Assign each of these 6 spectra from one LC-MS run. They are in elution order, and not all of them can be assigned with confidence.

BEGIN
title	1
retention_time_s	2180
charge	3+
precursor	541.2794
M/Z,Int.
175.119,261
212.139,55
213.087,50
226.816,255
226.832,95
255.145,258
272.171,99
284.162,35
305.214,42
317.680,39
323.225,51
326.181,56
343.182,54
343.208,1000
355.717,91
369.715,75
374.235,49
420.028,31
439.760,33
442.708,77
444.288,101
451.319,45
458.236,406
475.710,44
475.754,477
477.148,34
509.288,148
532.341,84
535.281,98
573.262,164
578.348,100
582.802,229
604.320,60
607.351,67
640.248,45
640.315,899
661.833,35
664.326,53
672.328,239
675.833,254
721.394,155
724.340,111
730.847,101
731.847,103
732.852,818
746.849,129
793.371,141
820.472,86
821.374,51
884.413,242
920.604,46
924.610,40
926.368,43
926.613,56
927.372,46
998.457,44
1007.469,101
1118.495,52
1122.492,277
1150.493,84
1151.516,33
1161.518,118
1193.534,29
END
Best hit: (tmtpro)-RYNPDVDDAPR, 99%
Error: -1.0 ppm | Backbone bonds with an ion: 9 of 10 | Precursor neutral mass: 1620.816 Da
Annotation: 343.208 y3, 640.315 b8++, 475.754 b5++, 458.236 y4, 175.119 y1, 255.145 y2-NH3, 675.833 b9++, 884.413 y8, 672.328 y6, 582.802 b7++, 573.262 y5, 721.394 b3-NH3, 1161.518 y10, 272.171 y2, 535.281 precursor-H2O+++, 442.708 y8++, 369.715 b3++, 607.351 b2-NH3, 326.181 y3-NH3, 213.087 int(PD), 998.457 y9, 305.214 tag ion

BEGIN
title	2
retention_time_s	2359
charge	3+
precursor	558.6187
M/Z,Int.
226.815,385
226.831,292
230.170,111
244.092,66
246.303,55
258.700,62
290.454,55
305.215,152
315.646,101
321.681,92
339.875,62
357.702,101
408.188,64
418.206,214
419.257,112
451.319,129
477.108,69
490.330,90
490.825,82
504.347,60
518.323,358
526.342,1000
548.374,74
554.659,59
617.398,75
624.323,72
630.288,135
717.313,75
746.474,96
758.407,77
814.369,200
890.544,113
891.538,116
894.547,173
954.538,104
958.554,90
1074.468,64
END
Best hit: (tmtpro)-NVVAGDPSPDGQ(deam)GR, 95%
Error: +0.1 ppm | Backbone bonds with an ion: 7 of 13 | Precursor neutral mass: 1672.834 Da
Annotation: 518.323 b2, 418.206 y4, 814.369 y8, 305.215 tag ion, 630.288 y6, 419.257 b1, 315.646 y6++, 490.330 a2, 617.398 b3, 717.313 y7, 244.092 int(AGD)

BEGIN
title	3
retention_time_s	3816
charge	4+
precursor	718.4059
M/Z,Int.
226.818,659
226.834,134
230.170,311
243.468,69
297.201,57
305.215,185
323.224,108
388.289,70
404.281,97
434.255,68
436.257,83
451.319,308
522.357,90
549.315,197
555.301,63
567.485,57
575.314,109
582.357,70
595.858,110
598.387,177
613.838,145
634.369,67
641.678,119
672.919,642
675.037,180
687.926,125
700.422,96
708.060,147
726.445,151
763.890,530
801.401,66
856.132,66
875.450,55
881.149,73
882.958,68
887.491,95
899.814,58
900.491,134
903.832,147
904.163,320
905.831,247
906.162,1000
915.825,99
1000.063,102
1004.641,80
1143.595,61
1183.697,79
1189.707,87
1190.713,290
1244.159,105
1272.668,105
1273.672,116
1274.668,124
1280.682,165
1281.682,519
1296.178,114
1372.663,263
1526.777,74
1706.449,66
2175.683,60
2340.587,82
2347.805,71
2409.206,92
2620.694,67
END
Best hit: (tmtpro)-MNK(tmtpro)DEAGGN(deam)WK(tmtpro)QFK(tmtpro), 90%
Error: +1.5 ppm | Backbone bonds with an ion: 7 of 13 | Precursor neutral mass: 2869.594 Da
Annotation: 672.919 y5++, 763.890 b9++, 451.319 y1, 549.315 b4++, 305.215 tag ion, 598.387 y2, 1280.682 b6-NH3, 726.445 y3, 613.838 b5++, 887.491 y10++, 436.257 b1, 1526.777 b9

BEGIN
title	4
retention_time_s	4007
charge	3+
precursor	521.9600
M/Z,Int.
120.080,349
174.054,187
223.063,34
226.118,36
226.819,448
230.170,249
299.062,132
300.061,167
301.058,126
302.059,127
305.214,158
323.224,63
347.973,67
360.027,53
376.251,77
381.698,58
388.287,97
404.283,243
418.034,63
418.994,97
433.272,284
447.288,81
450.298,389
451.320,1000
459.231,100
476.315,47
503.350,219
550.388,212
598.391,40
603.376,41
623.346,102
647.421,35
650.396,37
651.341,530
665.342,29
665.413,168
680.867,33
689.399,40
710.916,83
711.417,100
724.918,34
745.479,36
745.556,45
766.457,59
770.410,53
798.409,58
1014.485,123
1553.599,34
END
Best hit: (tmtpro)-QW(diox)FTDVK(tmtpro), 90%
Error: -0.5 ppm | Backbone bonds with an ion: 6 of 6 | Precursor neutral mass: 1562.858 Da
Annotation: 451.320 y1, 651.341 b2, 120.080 F immonium, 433.272 b1, 550.388 y2, 665.413 y3, 305.214 tag ion, 1014.485 b5, 623.346 a2, 766.457 y4, 798.409 b3, 770.410 a3

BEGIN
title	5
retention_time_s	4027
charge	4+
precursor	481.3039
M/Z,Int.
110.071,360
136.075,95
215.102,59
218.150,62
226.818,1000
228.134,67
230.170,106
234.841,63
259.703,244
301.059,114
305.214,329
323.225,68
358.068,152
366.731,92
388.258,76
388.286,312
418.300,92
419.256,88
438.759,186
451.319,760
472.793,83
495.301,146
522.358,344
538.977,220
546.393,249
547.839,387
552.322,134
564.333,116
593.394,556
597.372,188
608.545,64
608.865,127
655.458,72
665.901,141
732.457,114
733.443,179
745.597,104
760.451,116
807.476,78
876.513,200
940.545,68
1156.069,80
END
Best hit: K(tmtpro)LADSGLNIIAAK(tmtpro), 80% or (tmtpro)-KLADSGLNIIAAK(tmtpro), 20%
The doubt is over which residue is modified.
Precursor neutral mass: 1921.186 Da
Annotation under the best match: 451.319 y1, 593.394 y3, 522.358 y2, 305.214 tag ion, 546.393 b2, 876.513 b6, 438.759 b6++, 495.301 b7++, 552.322 b8++, 608.865 b9++, 732.457 b4, 366.731 b4++

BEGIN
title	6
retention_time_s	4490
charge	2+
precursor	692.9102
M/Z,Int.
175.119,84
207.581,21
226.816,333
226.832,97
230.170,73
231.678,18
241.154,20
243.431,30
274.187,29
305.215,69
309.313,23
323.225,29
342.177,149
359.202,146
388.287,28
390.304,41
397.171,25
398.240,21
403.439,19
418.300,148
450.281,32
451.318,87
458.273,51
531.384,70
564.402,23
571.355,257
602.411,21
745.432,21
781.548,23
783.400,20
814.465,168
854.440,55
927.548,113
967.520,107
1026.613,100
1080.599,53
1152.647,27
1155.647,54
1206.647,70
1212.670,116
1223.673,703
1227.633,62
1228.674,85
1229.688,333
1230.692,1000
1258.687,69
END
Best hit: (tmtpro)-LLAD(-h2o)DIVPSR, 45% or (tmtpro)-LLADD(-h2o)IVPSR, 45%
The doubt is over which residue is modified.
Precursor neutral mass: 1383.806 Da
Annotation under the best match: 571.355 y5, 814.465 b5, 342.177 y3-NH3, 418.300 b1, 359.202 y3, 927.548 b6, 967.520 y9, 1026.613 b7, 175.119 y1, 531.384 b2, 305.215 tag ion, 854.440 y8, 458.273 y4, 390.304 a1, 397.171 int(LAD(-h2o)D), 602.411 b3, 783.400 y7

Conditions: Protease for the digest: trypsin. Recorded on Orbitrap Fusion Lumos.